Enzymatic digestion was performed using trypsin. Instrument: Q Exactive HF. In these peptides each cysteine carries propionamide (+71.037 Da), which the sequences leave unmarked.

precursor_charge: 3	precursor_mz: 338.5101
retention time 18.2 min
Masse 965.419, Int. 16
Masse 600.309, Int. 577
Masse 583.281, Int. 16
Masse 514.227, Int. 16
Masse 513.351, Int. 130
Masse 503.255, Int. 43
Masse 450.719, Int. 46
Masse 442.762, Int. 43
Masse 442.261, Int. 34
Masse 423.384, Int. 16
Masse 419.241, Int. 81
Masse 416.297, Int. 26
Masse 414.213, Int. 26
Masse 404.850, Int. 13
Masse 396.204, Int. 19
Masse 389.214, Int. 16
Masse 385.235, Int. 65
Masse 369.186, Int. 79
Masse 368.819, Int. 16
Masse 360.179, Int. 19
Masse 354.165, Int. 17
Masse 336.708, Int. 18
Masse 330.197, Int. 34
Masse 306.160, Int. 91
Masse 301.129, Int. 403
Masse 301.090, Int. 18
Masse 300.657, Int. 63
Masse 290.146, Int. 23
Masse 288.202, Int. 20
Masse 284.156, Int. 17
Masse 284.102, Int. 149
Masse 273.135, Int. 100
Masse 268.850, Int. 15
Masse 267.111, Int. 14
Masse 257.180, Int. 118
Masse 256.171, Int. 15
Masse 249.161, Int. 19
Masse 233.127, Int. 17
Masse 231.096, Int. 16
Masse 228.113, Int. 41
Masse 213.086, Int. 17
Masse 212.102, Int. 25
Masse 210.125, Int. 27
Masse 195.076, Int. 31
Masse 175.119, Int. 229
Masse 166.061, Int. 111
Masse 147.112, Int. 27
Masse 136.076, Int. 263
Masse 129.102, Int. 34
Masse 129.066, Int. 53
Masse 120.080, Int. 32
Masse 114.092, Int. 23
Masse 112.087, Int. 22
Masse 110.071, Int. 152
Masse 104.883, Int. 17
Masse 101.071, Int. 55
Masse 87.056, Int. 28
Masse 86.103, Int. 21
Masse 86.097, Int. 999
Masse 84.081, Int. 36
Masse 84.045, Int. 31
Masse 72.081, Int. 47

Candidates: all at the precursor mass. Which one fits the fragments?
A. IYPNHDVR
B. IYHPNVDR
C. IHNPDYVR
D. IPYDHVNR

Answer: B (IYHPNVDR).

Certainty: 99%
Labelled peaks: 175.119 -> y1; 290.146 -> y2; 389.214 -> y3; 503.255 -> y4; 600.309 -> y5; 300.657 -> y5++; 369.186 -> y6++; 450.719 -> y7++; 414.213 -> b3; 583.281 -> y5-NH3; 360.179 -> y6-H2O++; 396.204 -> b3-H2O; 249.161 -> a2; 212.102 -> internal PN; 273.135 -> internal YH-CO; 301.129 -> internal YH; 72.081 -> imm(V); 86.097 -> imm(L/I); 87.056 -> imm(N); 110.071 -> imm(H); 112.087 -> imm(R-NH3); 136.076 -> imm(Y)